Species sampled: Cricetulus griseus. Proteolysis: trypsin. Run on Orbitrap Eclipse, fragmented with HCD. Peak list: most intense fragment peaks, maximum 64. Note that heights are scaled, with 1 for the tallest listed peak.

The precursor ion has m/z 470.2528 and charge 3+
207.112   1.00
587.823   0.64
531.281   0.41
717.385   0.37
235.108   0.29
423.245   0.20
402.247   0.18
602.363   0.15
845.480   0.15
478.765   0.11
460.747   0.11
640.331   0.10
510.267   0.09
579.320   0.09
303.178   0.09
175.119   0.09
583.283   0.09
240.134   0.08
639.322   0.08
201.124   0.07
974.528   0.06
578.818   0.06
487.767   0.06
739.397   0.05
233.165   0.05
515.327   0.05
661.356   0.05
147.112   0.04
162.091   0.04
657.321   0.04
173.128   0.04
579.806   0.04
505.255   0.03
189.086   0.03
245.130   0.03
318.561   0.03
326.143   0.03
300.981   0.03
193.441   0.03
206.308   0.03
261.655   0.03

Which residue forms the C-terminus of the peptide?
R (arginine).

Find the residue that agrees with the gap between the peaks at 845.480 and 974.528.
Spacing 129.048 -> glutamate (E), residue mass 129.043.

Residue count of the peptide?
It has 12 residues.

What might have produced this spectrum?
SFLSEKDSLVQR (confidence 99%)

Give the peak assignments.
173.13 LS-CO internal
175.12 y1
201.12 LS internal
207.11 a2
235.11 b2
303.18 y2
402.25 y3
423.25 y7 2+
478.77 y8-H2O 2+
487.77 y8 2+
515.33 y4
531.28 y9 2+
578.82 y10-H2O 2+
579.32 y10-NH3 2+
587.82 y10 2+
602.36 y5
661.36 y11 2+
717.39 y6
845.48 y7
974.53 y8

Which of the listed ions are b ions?
b2.

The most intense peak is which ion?
The peak at m/z 207.112 is a2: the first 2 residues (SF), charge 1+, minus CO.

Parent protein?
Plectin (LOC113834516, A0A8C2MMF7), residues 2639 to 2650; it is shared, with other genes numbering 1.

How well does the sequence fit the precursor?
Theory gives m/z 470.2525; the error is then +0.6 ppm.